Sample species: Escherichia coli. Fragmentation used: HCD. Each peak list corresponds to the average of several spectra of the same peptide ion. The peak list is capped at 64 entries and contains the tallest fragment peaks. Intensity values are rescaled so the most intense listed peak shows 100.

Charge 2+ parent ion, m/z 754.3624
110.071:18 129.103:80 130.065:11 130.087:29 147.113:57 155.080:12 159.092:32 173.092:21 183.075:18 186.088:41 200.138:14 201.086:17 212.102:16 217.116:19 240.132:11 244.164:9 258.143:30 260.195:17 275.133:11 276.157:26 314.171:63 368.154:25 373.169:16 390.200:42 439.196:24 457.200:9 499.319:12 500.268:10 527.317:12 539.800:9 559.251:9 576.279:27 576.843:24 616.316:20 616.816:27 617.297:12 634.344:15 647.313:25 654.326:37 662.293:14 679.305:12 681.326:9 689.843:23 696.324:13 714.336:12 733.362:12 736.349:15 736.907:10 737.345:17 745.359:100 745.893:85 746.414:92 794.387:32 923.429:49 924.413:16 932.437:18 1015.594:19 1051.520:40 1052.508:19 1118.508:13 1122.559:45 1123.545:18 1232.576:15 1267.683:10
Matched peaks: 147.113 -> y1 | 276.157 -> y2 | 390.200 -> y3 | 576.279 -> y4 | 647.313 -> y5 | 794.387 -> y6 | 923.429 -> y7 | 1051.520 -> y8 | 1122.559 -> y9 | 654.326 -> y11^2+ | 689.843 -> y12^2+ | 201.086 -> b2 | 457.200 -> b5 | 714.336 -> b7 | 932.437 -> b9 | 1118.508 -> b10 | 1232.576 -> b11 | 129.103 -> y1-18 | 130.087 -> y1-17 | 258.143 -> y2-18 | 373.169 -> y3-17 | 559.251 -> y4-17 | 616.816 -> y10-18^2+ | 617.297 -> y10-17^2+ | 183.075 -> b2-18 | 368.154 -> b4-18 | 439.196 -> b5-18 | 696.324 -> b7-18 | 173.092 -> a2 | 745.359 -> precursor-18^2+ | 186.088 -> int. GQ | 200.138 -> int. AK | 159.092 -> immonium W | 1052.508 -> y8 isotope | 1123.545 -> y9 isotope
Top hit: EAGQAKEFAWNEK
Reliability: near certain
PTMs: none | Theoretical neutral mass: 1506.7103 Da | Share of listed intensity explained: 63% | Cleavages seen: 11 of 12 | Stretches of unproven order: G3-Q4